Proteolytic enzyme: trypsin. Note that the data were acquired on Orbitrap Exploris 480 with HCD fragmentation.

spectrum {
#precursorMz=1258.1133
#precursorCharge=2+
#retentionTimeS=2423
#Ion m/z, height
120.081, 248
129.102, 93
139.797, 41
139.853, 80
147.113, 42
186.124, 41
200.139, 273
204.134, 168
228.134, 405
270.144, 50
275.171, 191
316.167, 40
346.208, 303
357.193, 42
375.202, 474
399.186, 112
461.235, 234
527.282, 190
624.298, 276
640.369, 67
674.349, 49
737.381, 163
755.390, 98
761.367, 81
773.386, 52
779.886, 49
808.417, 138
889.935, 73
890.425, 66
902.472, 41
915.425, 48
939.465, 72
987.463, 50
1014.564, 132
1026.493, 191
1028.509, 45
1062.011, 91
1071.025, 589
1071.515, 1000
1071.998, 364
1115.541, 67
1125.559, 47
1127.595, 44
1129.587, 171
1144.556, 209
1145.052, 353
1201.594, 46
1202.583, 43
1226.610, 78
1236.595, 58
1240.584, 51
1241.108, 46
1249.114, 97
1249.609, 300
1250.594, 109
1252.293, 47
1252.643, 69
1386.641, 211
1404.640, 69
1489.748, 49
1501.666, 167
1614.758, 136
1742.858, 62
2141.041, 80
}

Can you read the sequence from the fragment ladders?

Neutral precursor mass: 2514.212 Da, from m/z 1258.1133 at charge 2+.

y series (read from the C-terminus; start 19.018, water plus a proton):
y1 147.113: +128.095 = K
y2 204.134: +57.021 = G
y3 275.171: +71.037 = A
y4 346.208: +71.037 = A
y5 461.235: +115.027 = D
y6 624.298: +163.063 = Y
y7 737.381: +113.083 = L/I
y8 808.417: +71.036 = A
y9 939.465: +131.048 = M
y10 1026.493: +87.028 = S
y11 1125.559: +99.066 = V
y12 1226.610: +101.051 = T
y14 1386.641: +160.031 = a gap, perhaps C + G
y15 1501.666: +115.025 = D
y16 1614.758: +113.092 = L/I
y17 1742.858: +128.100 = K
y ion 2141.041: +398.183 = unidentified residues
Spacing between the final y ion and MH+: 374.18 = unidentified residues

The b ladder begins at 1.007 (a proton) and is read from the N-terminus:
b2 228.134: +227.127 = a gap, perhaps A + R, or L/I + N, or Q + V
b3 375.202: +147.068 = F
b ion 773.386: +398.184 = unidentified residues
b ion 1014.564: +241.178 = a gap, perhaps K + L/I
b ion 1129.587: +115.023 = D
b ion 1489.748: +360.161 = unidentified residues

What the steps support is [227.127 Da]F[398.184 Da]KLD[160.031 Da]TVSMALYDAAGK; they leave the rest open. Mass does not tell L from I, so L stands for either.

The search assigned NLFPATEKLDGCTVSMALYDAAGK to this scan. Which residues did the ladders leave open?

- NL: calculated 227.127, observed 227.127
- PATE: calculated 398.180, observed 398.184
- GC: calculated 160.031, observed 160.031
Calculated mass 2514.213 Da; observed 2514.212 Da.

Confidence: very high
Interpreted peaks: y1 147.11 | y2 204.13 | y3 275.17 | y4 346.21 | y5 461.24 | y6 624.30 | y7 737.38 | y8 808.42 | y9 939.47 | y10 1026.49 | y11 1125.56 | y12 1226.61 | y14 1386.64 | y15 1501.67 | y16 1614.76 | y17 1742.86 | y21 2141.04 | y21²⁺ 1071.03 | y22²⁺ 1144.56 | b2 228.13 | b3 375.20 | b7 773.39 | b9 1014.56 | b10 1129.59 | b14 1489.75 | b17²⁺ 889.94 | y1-H2O 129.10 | y2-H2O 186.12 | y21-H2O²⁺ 1062.01 | b3-H2O 357.19 | b15-H2O²⁺ 779.89 | a2 200.14 | precursor-H2O²⁺ 1249.11 | precursor-NH3²⁺ 1249.61 | internal PAT 270.14 | internal FPA 316.17 | internal PATE 399.19 | internal PATEK 527.28 | internal PATEKL 640.37 | F immonium 120.08 | y22²⁺+i 1145.05